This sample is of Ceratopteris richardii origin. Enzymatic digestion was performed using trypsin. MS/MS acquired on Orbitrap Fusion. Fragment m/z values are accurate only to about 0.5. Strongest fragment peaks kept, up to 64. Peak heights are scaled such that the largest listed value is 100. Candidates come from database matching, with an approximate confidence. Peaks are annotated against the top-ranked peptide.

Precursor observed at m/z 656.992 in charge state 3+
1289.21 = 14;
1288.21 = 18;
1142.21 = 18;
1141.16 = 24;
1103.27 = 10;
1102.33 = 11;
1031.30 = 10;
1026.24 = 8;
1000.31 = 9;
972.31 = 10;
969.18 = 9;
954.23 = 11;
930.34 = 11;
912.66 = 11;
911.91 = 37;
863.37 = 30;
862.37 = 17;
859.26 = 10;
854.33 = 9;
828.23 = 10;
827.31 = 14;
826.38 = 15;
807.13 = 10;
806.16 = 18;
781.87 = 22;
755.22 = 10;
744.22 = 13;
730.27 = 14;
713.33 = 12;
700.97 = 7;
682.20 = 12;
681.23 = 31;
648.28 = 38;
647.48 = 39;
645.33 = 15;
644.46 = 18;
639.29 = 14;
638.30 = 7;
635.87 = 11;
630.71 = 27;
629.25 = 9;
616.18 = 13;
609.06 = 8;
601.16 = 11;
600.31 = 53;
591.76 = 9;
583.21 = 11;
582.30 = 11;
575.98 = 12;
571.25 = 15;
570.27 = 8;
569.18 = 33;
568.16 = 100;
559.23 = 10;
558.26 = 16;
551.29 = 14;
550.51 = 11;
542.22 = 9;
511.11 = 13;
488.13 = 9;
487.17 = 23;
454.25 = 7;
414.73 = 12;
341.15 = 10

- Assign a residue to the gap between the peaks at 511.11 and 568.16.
  The spacing of 57.05 matches glycine (G), whose residue mass is 57.02.

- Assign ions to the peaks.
  341.15: y7^2+
414.73: y8^2+
454.25: y4
511.11: y5
568.16: y6
569.18: y6 M+1
571.25: b10^2+
582.30: y11^2+
681.23: y7
682.20: y7 M+1
700.97: b12^2+
713.33: y13^2+
781.87: y14^2+
806.16: b7
807.13: b7 M+1
862.37: b16^2+
863.37: y15^2+
911.91: b17^2+
969.18: b8
1000.31: y10
1026.24: b9

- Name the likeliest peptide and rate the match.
  SGVYHYVYGDFLGGHAVK [very strong, 99%]

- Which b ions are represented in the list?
  b7, b8, b9, b10, b12, b16 and b17.

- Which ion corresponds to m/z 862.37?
  Identity of m/z 862.37: b16^2+ - the first 16 residues (SGVYHYVYGDFLGGHA), charge 2+.